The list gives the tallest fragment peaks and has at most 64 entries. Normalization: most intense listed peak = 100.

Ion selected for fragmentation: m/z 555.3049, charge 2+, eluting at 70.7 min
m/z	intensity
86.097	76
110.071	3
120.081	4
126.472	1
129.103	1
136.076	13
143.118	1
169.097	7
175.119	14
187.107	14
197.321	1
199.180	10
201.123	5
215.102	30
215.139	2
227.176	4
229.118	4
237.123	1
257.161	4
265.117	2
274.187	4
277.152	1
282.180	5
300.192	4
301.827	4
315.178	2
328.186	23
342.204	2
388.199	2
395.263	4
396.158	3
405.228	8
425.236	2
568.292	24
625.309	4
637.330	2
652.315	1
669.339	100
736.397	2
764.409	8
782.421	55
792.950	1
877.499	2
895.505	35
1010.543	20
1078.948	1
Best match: VDLLTYMVR (confidence 99%)
PTMs: none | Elemental formula: C50H84N12O14S | Calculated mass: 1108.5951 Da | Error: +0.2 ppm | Species: Sordaria macrospora | Neutral mass: 1108.595 Da
Fragment ions: 175.12 y1 | 274.19 y2 | 405.23 y3 | 568.29 y4 | 669.34 y5 | 782.42 y6 | 895.51 y7 | 1010.54 y8 | 215.10 b2 | 328.19 b3 | 257.16 y2-NH3 | 388.20 y3-NH3 | 652.32 y5-NH3 | 764.41 y6-H2O | 877.50 y7-H2O | 187.11 a2 | 300.19 a3 | 199.18 LL-CO internal | 201.12 DL-CO internal | 215.14 LT internal | 227.18 LL internal | 229.12 DL internal | 237.12 TY-CO internal | 265.12 TY internal | 342.20 DLL internal | 396.16 TYM internal | 86.10 immonium L/I | 136.08 immonium Y

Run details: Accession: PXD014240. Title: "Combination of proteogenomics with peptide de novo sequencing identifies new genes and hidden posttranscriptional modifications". Sampled organism(s): Sordaria macrospora. The proteins were cleaved with trypsin.